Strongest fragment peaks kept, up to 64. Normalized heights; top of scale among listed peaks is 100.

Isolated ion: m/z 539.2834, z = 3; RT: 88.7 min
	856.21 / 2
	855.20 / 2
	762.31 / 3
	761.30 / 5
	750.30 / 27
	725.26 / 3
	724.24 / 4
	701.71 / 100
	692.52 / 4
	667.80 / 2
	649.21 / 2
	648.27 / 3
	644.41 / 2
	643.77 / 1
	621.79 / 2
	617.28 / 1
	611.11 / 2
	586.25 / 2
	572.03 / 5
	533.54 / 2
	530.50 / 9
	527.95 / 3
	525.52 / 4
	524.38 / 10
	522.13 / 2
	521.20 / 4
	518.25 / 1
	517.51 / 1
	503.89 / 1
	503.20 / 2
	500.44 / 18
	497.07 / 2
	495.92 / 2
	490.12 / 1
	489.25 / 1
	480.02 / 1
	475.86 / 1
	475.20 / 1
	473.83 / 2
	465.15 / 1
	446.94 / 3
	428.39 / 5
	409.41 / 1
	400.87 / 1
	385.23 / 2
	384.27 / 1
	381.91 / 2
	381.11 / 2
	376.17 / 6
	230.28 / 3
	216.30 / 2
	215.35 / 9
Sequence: (tmt)-FVDGLMIHSGDPV - 0.99
Chemical formula: C70[13C]4H115N16[15N]O21S; Monoisotopic mass: 1614.8279 Da; Precursor mass error: +0.3 ppm; Bonds covered: 5 of 12; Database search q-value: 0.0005; Specificity: one end was not made by the enzyme; Order taken from the database: F1-G4, I7-D11
Interpreted peaks: 724.24 (y7); 428.39 (y8^2); 648.27 (b4); 761.30 (b5); 701.71 (b11^2); 750.30 (b12^2); 762.31 (b5+i)

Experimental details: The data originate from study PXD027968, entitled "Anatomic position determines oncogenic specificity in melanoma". Species sampled: Homo sapiens. Experimental condition: strain: WM3918; material: melanoma cells; genotype: CRKL overexpression; extract: anti-V5 immunoprecipitation; multiplexed groups: V5-tagged CRKL bait (6 replicates) and untagged CRKL control (5 replicates). Cleavage enzyme: trypsin. MS2 spectra: CID, acquired on Orbitrap Fusion Lumos. Fragment m/z values are accurate only to about 0.5.